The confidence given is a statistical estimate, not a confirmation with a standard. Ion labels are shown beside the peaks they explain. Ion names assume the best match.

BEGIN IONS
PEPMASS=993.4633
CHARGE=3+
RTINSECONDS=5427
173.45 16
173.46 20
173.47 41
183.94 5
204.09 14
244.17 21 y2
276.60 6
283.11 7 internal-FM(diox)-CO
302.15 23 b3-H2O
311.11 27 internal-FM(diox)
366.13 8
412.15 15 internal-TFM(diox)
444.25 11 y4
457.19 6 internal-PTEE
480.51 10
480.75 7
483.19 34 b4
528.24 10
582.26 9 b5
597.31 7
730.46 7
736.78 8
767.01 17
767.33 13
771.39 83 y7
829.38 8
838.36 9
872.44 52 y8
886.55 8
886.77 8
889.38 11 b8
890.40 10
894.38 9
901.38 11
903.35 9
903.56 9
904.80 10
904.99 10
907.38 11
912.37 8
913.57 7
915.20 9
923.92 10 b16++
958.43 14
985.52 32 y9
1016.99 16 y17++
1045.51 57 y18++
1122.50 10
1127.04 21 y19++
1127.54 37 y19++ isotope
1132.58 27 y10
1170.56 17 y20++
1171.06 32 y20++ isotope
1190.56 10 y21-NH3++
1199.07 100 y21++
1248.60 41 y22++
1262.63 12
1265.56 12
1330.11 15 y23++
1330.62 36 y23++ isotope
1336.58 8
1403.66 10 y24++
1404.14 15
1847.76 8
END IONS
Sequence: ATFM(diox)VGSYGPRPEEYEFLTPTEEAPK (confidence 90%)
Chemical formula: C134H196N30O45S | Calculated mass: 2977.3692 Da | Precursor error: -0.4 ppm | Cleavages seen: 14 of 25 | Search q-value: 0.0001 | Neutral mass: 2977.368 Da

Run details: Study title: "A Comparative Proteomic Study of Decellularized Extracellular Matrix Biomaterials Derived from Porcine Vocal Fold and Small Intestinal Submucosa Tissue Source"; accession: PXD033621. The material is from Sus scrofa. Sample details: material: small intestinal submucosa; treatment: decellularized (commercial). Proteins were digested with trypsin. Instrument = Orbitrap Fusion.